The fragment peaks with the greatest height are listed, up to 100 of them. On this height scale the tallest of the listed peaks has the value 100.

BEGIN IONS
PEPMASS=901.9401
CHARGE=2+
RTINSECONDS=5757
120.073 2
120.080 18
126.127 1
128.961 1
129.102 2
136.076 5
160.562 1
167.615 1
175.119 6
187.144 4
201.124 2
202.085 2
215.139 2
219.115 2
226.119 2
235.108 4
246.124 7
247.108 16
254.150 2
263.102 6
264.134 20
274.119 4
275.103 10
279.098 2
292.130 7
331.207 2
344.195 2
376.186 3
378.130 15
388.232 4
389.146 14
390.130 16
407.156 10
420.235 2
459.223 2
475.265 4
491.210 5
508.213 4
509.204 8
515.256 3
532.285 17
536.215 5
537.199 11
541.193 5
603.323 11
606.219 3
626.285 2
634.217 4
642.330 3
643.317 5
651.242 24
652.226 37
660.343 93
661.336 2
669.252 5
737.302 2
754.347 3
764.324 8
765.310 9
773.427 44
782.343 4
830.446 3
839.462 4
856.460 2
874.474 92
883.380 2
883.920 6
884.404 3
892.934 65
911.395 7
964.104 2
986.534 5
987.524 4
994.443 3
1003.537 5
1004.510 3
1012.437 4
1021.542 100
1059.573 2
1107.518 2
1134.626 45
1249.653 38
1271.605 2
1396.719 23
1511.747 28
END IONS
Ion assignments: 175.119 y1+ +R, 331.207 y3+ +GV, 388.232 y4+ +G, 475.265 y5+ +S, 532.285 y6+ +G, 603.323 y7+ +A, 660.343 y8+ +G, 773.427 y9+ +I, 874.474 y10+ +T, 1021.542 y11+ +F, 1134.626 y12+ +L, 1249.653 y13+ +D, 1396.719 y14+ +F, 1511.747 y15+ +D, 292.130 b2+ +QY, 407.156 b3+ +D, 669.252 b5+ +FD, 782.343 b6+ +L, 1271.605 b11+, 515.256 y6-NH3+, 642.330 y8-H2O+, 643.317 y8-NH3+, 856.460 y10-H2O+, 1003.537 y11-H2O+, 1004.510 y11-NH3+, 274.119 b2-H2O+, 275.103 b2-NH3+, 389.146 b3-H2O+, 390.130 b3-NH3+, 536.215 b4-H2O+, 537.199 b4-NH3+, 651.242 b5-H2O+, 652.226 b5-NH3+, 764.324 b6-H2O+, 765.310 b6-NH3+, 911.395 b7-H2O+, 1012.437 b8-H2O+, 264.134 a2+, 892.934 precursor-H2O++, 187.144 int(TI-CO), 215.139 int(TI), 235.108 int(DF-CO), 263.102 int(DF), 279.098 int(YD), 376.186 int(FDL), 378.130 int(DFD), 541.193 int(YDFD), 120.080 F immonium, 136.076 Y immonium
Suggested sequence: QYDFDLFTIGAGSGGVR
Confidence: very strong
Modifications: none; Monoisotopic mass: 1801.8635 Da; Explained intensity: 88%; Bonds covered: 14 of 16; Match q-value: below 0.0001

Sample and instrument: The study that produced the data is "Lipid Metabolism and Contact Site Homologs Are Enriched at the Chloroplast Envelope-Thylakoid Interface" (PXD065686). The sample originates from Lathyrus oleraceus. Sample conditions: material: chloroplast membrane fraction; extract: sucrose gradient membrane fraction, in-gel tryptic digest. Proteins were proteolysed with trypsin. Spectra from Orbitrap Eclipse.